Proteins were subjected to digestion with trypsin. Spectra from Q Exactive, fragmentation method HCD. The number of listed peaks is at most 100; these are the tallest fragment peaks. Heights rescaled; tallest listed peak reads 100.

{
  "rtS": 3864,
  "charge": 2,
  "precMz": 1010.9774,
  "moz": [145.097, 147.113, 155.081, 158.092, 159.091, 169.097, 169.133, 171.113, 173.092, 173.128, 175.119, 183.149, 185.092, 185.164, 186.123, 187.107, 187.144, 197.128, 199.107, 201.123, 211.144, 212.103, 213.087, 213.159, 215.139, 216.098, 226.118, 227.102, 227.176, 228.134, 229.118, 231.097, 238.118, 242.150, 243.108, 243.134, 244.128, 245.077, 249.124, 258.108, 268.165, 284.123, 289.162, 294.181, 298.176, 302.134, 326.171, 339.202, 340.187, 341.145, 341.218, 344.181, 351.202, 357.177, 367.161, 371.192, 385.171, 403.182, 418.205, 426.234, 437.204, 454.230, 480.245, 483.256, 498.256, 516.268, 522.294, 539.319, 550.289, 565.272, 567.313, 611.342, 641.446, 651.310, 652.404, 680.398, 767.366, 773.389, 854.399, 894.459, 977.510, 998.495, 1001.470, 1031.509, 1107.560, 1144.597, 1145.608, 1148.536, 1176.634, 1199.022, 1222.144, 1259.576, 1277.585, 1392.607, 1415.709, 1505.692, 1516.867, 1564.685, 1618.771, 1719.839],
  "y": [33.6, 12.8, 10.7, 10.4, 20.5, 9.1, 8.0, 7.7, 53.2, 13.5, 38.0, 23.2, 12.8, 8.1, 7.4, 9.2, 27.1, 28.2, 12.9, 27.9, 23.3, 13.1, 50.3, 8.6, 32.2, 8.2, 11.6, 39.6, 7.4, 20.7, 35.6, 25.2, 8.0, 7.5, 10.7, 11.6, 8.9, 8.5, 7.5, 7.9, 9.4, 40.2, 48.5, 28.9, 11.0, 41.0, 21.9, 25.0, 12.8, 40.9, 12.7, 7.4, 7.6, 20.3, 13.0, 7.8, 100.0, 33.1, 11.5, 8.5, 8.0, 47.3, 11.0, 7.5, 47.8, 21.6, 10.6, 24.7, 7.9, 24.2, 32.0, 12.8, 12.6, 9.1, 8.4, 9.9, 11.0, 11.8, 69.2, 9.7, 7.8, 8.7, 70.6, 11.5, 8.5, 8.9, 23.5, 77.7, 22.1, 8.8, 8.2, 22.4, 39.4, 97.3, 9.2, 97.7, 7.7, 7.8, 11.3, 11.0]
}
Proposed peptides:
- TAETILDEFFSTTFEGGR | 99%
Modified residues: none | Molecular formula: C90H133N21O32 | Monoisotopic mass: 2019.9426 Da | Error: -1.1 ppm | Intensity explained: 60% | Backbone bonds with an ion: 14 of 17 | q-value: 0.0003 | Observed mass: 2019.940 Da
What each peak is: a2 = 145.10; b2-18 = 155.08; y1-17 = 158.09; b2 = 173.09; y1 = 175.12; internal TI-28 = 187.14; internal TI-18 = 197.13; internal LD-28 = 201.12; internal ET-18 = 213.09; internal TI = 215.14; internal IL = 227.18; internal LD = 229.12; internal ET = 231.10; internal DE = 245.08; internal TF = 249.12; b3-18 = 284.12; y3 = 289.16; b3 = 302.13; internal ETI-18 = 326.17; internal ETI = 344.18; b4-18 = 385.17; b4 = 403.18; y4 = 418.21; internal FSTT = 437.20; b5-18 = 498.26; b5 = 516.27; y5 = 565.27; b6-18 = 611.34; y7 = 767.37; y8 = 854.40; y9 = 1001.47; y10 = 1148.54; y11-18 = 1259.58; y11 = 1277.59; y12 = 1392.61; y13 = 1505.69; y14 = 1618.77